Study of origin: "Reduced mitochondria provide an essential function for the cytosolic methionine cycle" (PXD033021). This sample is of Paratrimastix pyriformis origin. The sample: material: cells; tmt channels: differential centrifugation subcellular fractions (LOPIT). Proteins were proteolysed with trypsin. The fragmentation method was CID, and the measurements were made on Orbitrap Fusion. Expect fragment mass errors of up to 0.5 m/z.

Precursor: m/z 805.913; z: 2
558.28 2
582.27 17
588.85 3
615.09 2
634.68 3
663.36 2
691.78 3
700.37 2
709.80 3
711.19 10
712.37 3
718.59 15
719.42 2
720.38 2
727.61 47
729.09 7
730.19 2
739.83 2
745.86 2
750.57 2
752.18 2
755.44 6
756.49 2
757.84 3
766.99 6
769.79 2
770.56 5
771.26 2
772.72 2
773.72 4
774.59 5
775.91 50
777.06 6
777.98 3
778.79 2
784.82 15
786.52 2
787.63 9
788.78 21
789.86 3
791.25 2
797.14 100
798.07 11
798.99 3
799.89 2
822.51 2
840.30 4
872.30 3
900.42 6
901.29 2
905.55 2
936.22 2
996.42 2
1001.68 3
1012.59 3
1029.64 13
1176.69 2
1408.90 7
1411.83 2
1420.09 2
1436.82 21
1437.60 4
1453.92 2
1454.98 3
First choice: [TMT6plex]-LSGAGREEFMER - high, 99%
PTMs: a TMT 6/10/11-plex tag on the N-terminus | Chemical formula: C65[13C]4H112N19[15N]O22S | Share of listed intensity explained: 37% | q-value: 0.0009 | Neutral mass: 1609.811 Da | Stretches of unproven order: L1-R6, F9-E11
Interpreted peaks:
- y4, 582.27
- y5, 711.19
- y5 isotope, 712.37
- precursor-H2O++, 797.14
- y6, 840.30
- b7, 900.42
- b7 isotope, 901.29
- b8-NH3, 1012.59
- b8, 1029.64
- b11, 1436.82